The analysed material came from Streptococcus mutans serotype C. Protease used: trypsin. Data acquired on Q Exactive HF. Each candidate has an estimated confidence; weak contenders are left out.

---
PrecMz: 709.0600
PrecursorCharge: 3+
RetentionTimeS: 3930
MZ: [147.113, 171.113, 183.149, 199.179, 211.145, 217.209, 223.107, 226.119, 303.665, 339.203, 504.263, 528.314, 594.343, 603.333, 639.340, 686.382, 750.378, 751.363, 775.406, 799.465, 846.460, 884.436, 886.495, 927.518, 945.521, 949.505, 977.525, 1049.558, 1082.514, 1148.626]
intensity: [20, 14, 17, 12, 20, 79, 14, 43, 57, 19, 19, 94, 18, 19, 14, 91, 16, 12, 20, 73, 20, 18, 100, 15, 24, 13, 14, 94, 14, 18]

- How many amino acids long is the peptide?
  Length: 20 residues.

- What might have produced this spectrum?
  LPQGDKPLQVYSLGTPNGLK [99%]

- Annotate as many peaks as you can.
  y1 = 147.113; int. LG = 171.113; a2 = 183.149; b2 = 211.145; int. PQ = 226.119; b3 = 339.203; y5 = 528.314; b6 = 639.340; y7 = 686.382; y8 = 799.465; y9 = 886.495; y18-NH3 2+ = 949.505; b9 = 977.525; y10 = 1049.558; y11 = 1148.626

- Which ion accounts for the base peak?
  The peak at m/z 886.495 is the ion y9, which here means the last 9 residues (SLGTPNGLK), charge 1+.

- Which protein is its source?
  Uncharacterized GST-like protein SMU_1296 (SMU_1296, Q8DTN7), residues 36 to 55.

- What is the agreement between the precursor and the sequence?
  The expected m/z is 709.0599, making the error +0.1 ppm.

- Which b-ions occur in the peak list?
  b2, b3, b6 and b9.